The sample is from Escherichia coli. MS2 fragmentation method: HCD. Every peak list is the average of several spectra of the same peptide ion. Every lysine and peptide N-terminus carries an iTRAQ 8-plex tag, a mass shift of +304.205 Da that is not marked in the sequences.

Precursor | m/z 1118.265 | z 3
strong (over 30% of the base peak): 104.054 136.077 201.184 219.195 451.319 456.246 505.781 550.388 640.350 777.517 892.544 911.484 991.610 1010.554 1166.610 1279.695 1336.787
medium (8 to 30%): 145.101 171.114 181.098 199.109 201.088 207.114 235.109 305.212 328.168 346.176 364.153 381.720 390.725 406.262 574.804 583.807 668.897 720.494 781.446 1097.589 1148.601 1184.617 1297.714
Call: TTTTAMVSSIYAEAGLDPTFVN[+0.9840]GGLVK, very strong
Calculated monoisotopic mass: 3351.7733 Da
Intensity explained: 73%
Cleavages seen: 13 of 26
Protein match: UDP-N-acetylmuramate--L-alanine ligase (murC, P17952)
Taxon: Escherichia coli
Residues the ladder does not order: T2-M6, Y11-D17, P18-F20, G24-L25
Annotation: imm. M 104.05 | imm. Y 136.08 | internal-GL 171.11 | internal-PT-H2O 181.10 | internal-PT 199.11 | internal-AE 201.09 | internal-YA-CO 207.11 | internal-YA 235.11 | whole tag 305.21 | internal-PTF-H2O 328.17 | internal-PTF 346.18 | internal-YAE 364.15 | b1 406.26 | y1 451.32 | y2 550.39 | y10²⁺ 668.90 | y4 720.49 | y5 777.52 | y6 892.54 | b6 911.48 | y7 991.61 | b7 1010.55 | b8 1097.59 | b9-H2O 1166.61 | b9 1184.62 | b10-H2O 1279.70 | b10 1297.71 | y10 1336.79